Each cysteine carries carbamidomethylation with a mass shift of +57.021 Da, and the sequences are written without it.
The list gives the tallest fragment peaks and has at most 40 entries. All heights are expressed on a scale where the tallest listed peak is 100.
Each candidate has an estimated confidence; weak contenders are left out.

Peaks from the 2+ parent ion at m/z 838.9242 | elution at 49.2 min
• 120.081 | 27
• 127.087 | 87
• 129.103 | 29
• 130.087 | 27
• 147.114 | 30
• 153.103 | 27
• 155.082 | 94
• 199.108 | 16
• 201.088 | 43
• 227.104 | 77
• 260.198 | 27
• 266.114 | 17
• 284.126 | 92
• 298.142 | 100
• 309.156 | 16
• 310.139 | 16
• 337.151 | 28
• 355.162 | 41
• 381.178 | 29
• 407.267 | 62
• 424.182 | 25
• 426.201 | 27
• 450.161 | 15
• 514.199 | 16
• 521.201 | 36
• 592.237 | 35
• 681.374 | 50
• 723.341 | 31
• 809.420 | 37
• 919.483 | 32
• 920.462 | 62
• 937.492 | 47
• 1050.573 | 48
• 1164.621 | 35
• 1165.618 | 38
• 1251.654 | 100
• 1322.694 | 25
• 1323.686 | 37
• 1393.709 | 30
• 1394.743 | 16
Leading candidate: GPEAASNIQQ[Deamidated]CLFLK [98%]
PTMs: deamidation on Q10
Theoretical neutral mass: 1675.8240 Da
Precursor mass error: +5.9 ppm
Intensity explained: 81%
Ion assignments: 120.08 F immonium; 127.09 a2; 129.10 y1-H2O; 130.09 y1-NH3; 147.11 y1; 155.08 b2; 199.11 int(PE-CO); 201.09 int(EA); 227.10 int(PE); 260.20 y2; 266.11 b3-H2O; 284.13 b3; 298.14 int(PEA); 337.15 b4-H2O; 355.16 b4; 407.27 y3; 426.20 b5; 723.34 b8-NH3; 809.42 y6; 920.46 y7-NH3; 937.49 y7; 1050.57 y8; 1164.62 y9; 1165.62 y9 M+1; 1251.65 y10; 1322.69 y11; 1323.69 y11 M+1; 1393.71 y12

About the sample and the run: Species: Homo sapiens. Digestion protease: trypsin. Frag. method: HCD.